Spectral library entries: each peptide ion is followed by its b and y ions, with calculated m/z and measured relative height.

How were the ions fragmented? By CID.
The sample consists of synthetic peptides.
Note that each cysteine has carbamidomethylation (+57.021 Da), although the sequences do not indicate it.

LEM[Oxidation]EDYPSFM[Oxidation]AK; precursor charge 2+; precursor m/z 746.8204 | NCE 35
365.1853 [0.057] = y3
390.1693 [0.057] = b3
512.2537 [0.043] = y4
519.2119 [0.057] = b4
552.2393 [0.014] = y9 2+
599.2858 [0.086] = y5
625.7570 [0.586] = y10 2+
634.2389 [0.229] = b5
690.2783 [0.057] = y11 2+
696.3385 [1.000] = y6
797.3022 [0.371] = b6
859.4019 [0.314] = y7
894.3550 [0.029] = b7
974.4288 [0.186] = y8
981.3870 [0.029] = b8
1103.4714 [0.186] = y9
1128.4554 [0.057] = b9
1250.5068 [0.086] = y10
1275.4908 [0.043] = b10
1346.5280 [0.029] = b11

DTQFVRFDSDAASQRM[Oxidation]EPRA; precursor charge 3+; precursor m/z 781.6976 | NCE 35
343.2088 [0.480] = y3
566.7800 [0.440] = y10 2+
667.8095 [0.240] = y12 2+
1000.9420 [1.000] = b17 2+
1009.4738 [0.200] = b8
1096.5059 [0.040] = b9
1211.5327 [0.400] = b10

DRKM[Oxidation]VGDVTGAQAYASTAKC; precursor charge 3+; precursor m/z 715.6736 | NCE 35
272.1353 [0.040] = b2
307.1435 [0.070] = y2
352.1814 [0.010] = b6 2+
378.1806 [0.060] = y3
400.2303 [0.040] = b3
409.6949 [0.130] = b7 2+
459.2291 [0.090] = b8 2+
479.2282 [0.090] = y4
500.2318 [0.090] = y9 2+
509.7529 [0.090] = b9 2+
535.7504 [0.040] = y10 2+
538.2637 [0.050] = b10 2+
547.2657 [0.070] = b4
564.2611 [0.020] = y11 2+
566.2603 [0.300] = y5
573.7822 [0.180] = b11 2+
614.7850 [0.080] = y12 2+
637.2974 [0.610] = y6
646.3341 [0.060] = b5
664.3192 [0.210] = y13 2+
673.3301 [0.520] = b13 2+
703.3556 [0.050] = b6
754.8618 [0.320] = b14 2+
790.3803 [0.390] = b15 2+
800.3607 [0.640] = y7
818.3825 [0.110] = b7
833.8963 [0.150] = b16 2+
871.3978 [0.460] = y8
873.3953 [0.060] = y17 2+
884.4202 [0.130] = b17 2+
917.4509 [0.110] = b8
919.9387 [0.250] = b18 2+
937.4427 [0.020] = y18 2+
983.9862 [1.000] = b19 2+
999.4564 [0.200] = y9
1018.4986 [0.060] = b9
1070.4935 [0.060] = y10
1075.5200 [0.040] = b10
1127.5150 [0.130] = y11
1146.5571 [0.070] = b11
1228.5626 [0.080] = y12
1274.6157 [0.020] = b12
1327.6311 [0.040] = y13

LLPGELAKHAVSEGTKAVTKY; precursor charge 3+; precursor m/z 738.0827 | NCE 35
608.8561 [0.037] = b12 2+
795.4359 [0.037] = y15 2+
901.5121 [0.074] = b18 2+
945.0100 [0.074] = y18 2+
993.5364 [1.000] = y19 2+
1016.0835 [0.037] = b20 2+
1083.5681 [0.037] = y10

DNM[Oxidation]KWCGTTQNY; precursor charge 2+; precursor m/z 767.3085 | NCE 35
230.0771 [0.061] = b2
296.1241 [0.227] = y2
377.1125 [0.136] = b3
424.1827 [0.136] = y3
426.1624 [0.091] = b6 2+
454.6731 [0.030] = b7 2+
505.2075 [0.197] = b4
525.2303 [0.273] = y4
555.7208 [0.030] = b9 2+
579.2559 [0.030] = y9 2+
619.7501 [0.136] = b10 2+
626.2780 [0.167] = y5
652.7736 [0.333] = y10 2+
676.7715 [0.712] = b11 2+
683.2995 [0.530] = y6
691.2868 [0.545] = b5
709.7950 [0.348] = y11 2+
843.3301 [0.591] = y7
851.3174 [1.000] = b6
908.3389 [0.197] = b7
1009.3866 [0.591] = b8
1029.4094 [0.348] = y8
1110.4343 [0.197] = b9
1157.5044 [0.212] = y9
1238.4929 [0.364] = b10
1304.5398 [0.015] = y10

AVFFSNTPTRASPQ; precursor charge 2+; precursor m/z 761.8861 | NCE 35
244.1292 [0.330] = y2
318.1812 [0.030] = b3
331.1612 [0.070] = y3
378.7036 [0.010] = y7 2+
402.1983 [0.030] = y4
429.2274 [0.020] = y8 2+
465.2496 [0.040] = b4
486.2489 [0.060] = y9 2+
529.7649 [0.020] = y10 2+
552.2817 [0.050] = b5
558.2994 [0.080] = y5
561.2905 [0.030] = b10 2+
596.8091 [0.080] = b11 2+
603.2991 [0.080] = y11 2+
640.3251 [0.100] = b12 2+
659.3471 [0.060] = y6
666.3246 [0.130] = b6
676.8333 [0.150] = y12 2+
688.8515 [0.910] = b13 2+
726.3675 [0.110] = y13 2+
756.3999 [0.120] = y7
767.3723 [0.020] = b7
857.4476 [0.140] = y8
864.4250 [0.020] = b8
965.4727 [0.030] = b9
971.4905 [0.090] = y9
1058.5225 [0.110] = y10
1121.5739 [0.130] = b10
1192.6110 [0.230] = b11
1205.5909 [0.060] = y11
1279.6429 [1.000] = b12
1376.6957 [0.220] = b13

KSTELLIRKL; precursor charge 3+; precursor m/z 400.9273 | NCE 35
260.1969 [0.010] = y2
265.1947 [0.040] = y4 2+
321.7367 [0.080] = y5 2+
378.2787 [0.170] = y6 2+
416.2980 [0.060] = y3
442.8000 [0.020] = y7 2+
446.2245 [0.030] = b4
471.2926 [0.020] = b8 2+
493.3239 [0.130] = y8 2+
529.3820 [0.250] = y4
536.8398 [1.000] = y9 2+
559.3086 [0.070] = b5
642.4661 [0.080] = y5
672.3926 [0.020] = b6
755.5502 [0.020] = y6

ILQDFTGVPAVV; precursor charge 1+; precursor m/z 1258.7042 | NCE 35
385.2445 [0.010] = y4
470.2609 [0.010] = b4
484.3130 [0.020] = y5
718.3770 [0.030] = b6
775.3985 [0.040] = b7
874.4669 [1.000] = b8
1042.5568 [0.090] = b10
1141.6252 [0.360] = b11

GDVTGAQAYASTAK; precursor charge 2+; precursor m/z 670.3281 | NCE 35
218.1499 [0.030] = y2
272.1241 [0.060] = b3
319.1976 [0.140] = y3
356.1872 [0.040] = y7 2+
373.1718 [0.250] = b4
406.2296 [0.370] = y4
420.2165 [0.010] = y8 2+
430.1932 [0.080] = b5
455.7351 [0.030] = y9 2+
477.2667 [0.360] = y5
484.2458 [0.020] = y10 2+
501.2303 [0.280] = b6
534.7697 [0.680] = y11 2+
584.3038 [0.380] = y12 2+
629.2889 [0.260] = b7
640.3301 [0.500] = y6
641.8173 [0.190] = y13 2+
700.3260 [0.270] = b8
711.3672 [0.610] = y7
839.4258 [0.780] = y8
863.3893 [0.250] = b9
910.4629 [0.360] = y9
934.4265 [0.340] = b10
967.4843 [1.000] = y10
1021.4585 [0.180] = b11
1068.5320 [0.430] = y11
1122.5062 [0.050] = b12
1193.5433 [0.070] = b13

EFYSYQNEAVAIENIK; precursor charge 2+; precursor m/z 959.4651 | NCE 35
374.2398 [0.060] = y3
440.1816 [0.030] = b3
503.2824 [0.520] = y4
527.2136 [0.030] = b4
616.3665 [0.290] = y5
687.4036 [1.000] = y6
690.2770 [0.050] = b5
696.3619 [0.040] = y12 2+
739.8779 [0.020] = y13 2+
786.4720 [0.320] = y7
818.3356 [0.070] = b6
821.4096 [0.260] = y14 2+
857.5091 [0.280] = y8
894.9438 [0.020] = y15 2+
932.3785 [0.070] = b7
986.5517 [0.120] = y9
1061.4210 [0.080] = b8
1100.5946 [0.360] = y10
1132.4581 [0.110] = b9
1228.6532 [0.290] = y11
1231.5266 [0.310] = b10
1302.5637 [0.140] = b11
1391.7166 [0.170] = y12
1415.6478 [0.310] = b12
1478.7485 [0.170] = y13
1544.6903 [0.040] = b13
1641.8119 [0.020] = y14
1658.7333 [0.020] = b14
1771.8174 [0.050] = b15

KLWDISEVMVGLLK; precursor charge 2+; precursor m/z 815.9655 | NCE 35
242.1863 [0.042] = b2
260.1969 [0.073] = y2
373.2809 [0.073] = y3
380.2435 [0.010] = y7 2+
428.2656 [0.094] = b3
430.3024 [0.240] = y4
444.7648 [0.031] = y8 2+
486.2635 [0.031] = b8 2+
488.2808 [0.042] = y9 2+
529.3708 [0.177] = y5
543.2925 [0.417] = b4
544.8228 [0.115] = y10 2+
551.7837 [0.031] = b9 2+
601.3179 [0.156] = b10 2+
602.3363 [0.042] = y11 2+
629.8287 [0.125] = b11 2+
656.3766 [0.354] = b5
660.4113 [0.490] = y6
686.3707 [0.177] = b12 2+
695.3760 [0.104] = y12 2+
742.9127 [0.281] = b13 2+
743.4086 [0.156] = b6
751.9180 [0.188] = y13 2+
759.4797 [0.594] = y7
872.4512 [0.198] = b7
888.5223 [0.188] = y8
971.5197 [0.135] = b8
975.5543 [1.000] = y9
1088.6384 [0.729] = y10
1102.5602 [0.167] = b9
1201.6285 [0.156] = b10
1203.6653 [0.490] = y11
1258.6500 [0.188] = b11
1371.7341 [0.344] = b12
1389.7446 [0.906] = y12
1484.8181 [0.177] = b13
1502.8287 [0.302] = y13

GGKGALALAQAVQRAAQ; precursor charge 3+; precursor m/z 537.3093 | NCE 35
218.1135 [0.040] = y2
289.1506 [0.010] = y3
336.6930 [0.010] = y6 2+
370.2267 [0.020] = b9 2+
372.2116 [0.010] = y7 2+
434.2560 [0.040] = b10 2+
436.2408 [0.020] = y8 2+
445.2518 [0.050] = y4
469.7745 [0.090] = b11 2+
471.7594 [0.010] = y9 2+
519.3087 [0.060] = b12 2+
555.3250 [0.010] = b7
573.3104 [0.060] = y5
583.3380 [0.040] = b13 2+
661.3886 [0.110] = b14 2+
668.4090 [0.020] = b8
672.3787 [0.060] = y6
696.9072 [0.370] = b15 2+
732.4257 [1.000] = b16 2+
739.4461 [0.020] = b9
743.4158 [0.020] = y7

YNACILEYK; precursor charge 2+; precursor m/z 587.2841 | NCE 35
278.1135 [0.370] = b2
310.1761 [0.270] = y2
349.1506 [0.170] = b3
439.2187 [0.260] = y3
448.7310 [0.040] = y7 2+
505.7524 [0.030] = y8 2+
509.1813 [0.050] = b4
552.3028 [0.260] = y4
622.2654 [0.080] = b5
665.3868 [0.190] = y5
735.3494 [0.120] = b6
825.4175 [0.390] = y6
864.3920 [0.160] = b7
896.4546 [1.000] = y7
1010.4976 [0.160] = y8
1027.4553 [0.050] = b8